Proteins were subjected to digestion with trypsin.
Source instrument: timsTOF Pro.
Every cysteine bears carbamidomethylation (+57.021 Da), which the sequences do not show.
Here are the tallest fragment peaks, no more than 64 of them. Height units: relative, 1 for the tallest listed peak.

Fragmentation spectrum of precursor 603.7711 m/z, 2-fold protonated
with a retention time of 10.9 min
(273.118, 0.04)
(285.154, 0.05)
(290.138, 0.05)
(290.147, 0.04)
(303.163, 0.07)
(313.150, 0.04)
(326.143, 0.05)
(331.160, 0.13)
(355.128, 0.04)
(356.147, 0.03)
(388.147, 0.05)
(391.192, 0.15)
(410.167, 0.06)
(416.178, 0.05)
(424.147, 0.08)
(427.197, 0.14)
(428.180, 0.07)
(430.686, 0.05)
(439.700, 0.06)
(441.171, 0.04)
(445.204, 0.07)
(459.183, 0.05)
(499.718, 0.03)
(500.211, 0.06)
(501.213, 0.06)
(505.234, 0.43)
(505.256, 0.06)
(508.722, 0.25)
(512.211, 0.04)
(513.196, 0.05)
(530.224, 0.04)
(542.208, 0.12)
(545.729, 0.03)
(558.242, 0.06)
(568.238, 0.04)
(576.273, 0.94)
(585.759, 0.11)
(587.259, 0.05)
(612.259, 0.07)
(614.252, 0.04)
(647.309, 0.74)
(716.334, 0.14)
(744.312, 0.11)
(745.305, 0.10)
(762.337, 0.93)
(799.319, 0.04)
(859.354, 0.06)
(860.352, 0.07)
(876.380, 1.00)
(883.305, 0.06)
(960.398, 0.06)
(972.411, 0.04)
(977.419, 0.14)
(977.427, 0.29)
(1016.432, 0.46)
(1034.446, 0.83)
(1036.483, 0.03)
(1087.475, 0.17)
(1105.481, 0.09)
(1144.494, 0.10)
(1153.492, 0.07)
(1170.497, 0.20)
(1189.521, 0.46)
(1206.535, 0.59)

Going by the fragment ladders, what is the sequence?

For the precursor at m/z 603.7711 in charge state 2+, the neutral mass is 1205.528 Da.

Here is the y series, read from the C-terminus and starting from water plus a proton (19.018):
y2 290.147: +271.129 = a gap that may be D + R (this step gives no order)
y3 391.192: +101.045 = T
y4 505.234: +114.042 = N
y5 576.273: +71.039 = A
y6 647.309: +71.036 = A
y7 762.337: +115.028 = possibly D
y8 876.380: +114.043 = N
y9 977.427: +101.047 = T
y10 1034.446: +57.019 = G
y11 1105.481: +71.035 = A
Between the last y ion and the whole peptide (MH+): 101.05 = T

b ladder (N-terminus first), start = proton (1.007):
b? 331.160: +330.153 = a gap, not read here
b? 445.204: +114.044 = N

Partial sequence: TAGTN<115.028>AANT<271.129>.

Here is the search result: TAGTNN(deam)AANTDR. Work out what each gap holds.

The gap of 115.028 is N(deam), calculated 115.027.
The gap of 271.129 is DR, calculated 271.128.
The whole peptide comes to 1205.527 Da, against 1205.528 measured.

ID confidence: almost certain
Labelled peaks: 273.118 = y2-17, 290.147 = y2, 313.150 = b4-18, 331.160 = b4, 388.147 = int(GTNN(deam)), 391.192 = y3, 427.197 = b5-18, 428.180 = b5-17, 445.204 = b5, 505.234 = y4, 508.722 = y10-18^2, 576.273 = y5, 647.309 = y6, 745.305 = y7-17, 762.337 = y7, 799.319 = b9-17, 859.354 = y8-17, 876.380 = y8, 960.398 = y9-17, 977.427 = y9, 1016.432 = y10-18, 1034.446 = y10, 1087.475 = y11-18, 1105.481 = y11, 1206.535 = precursor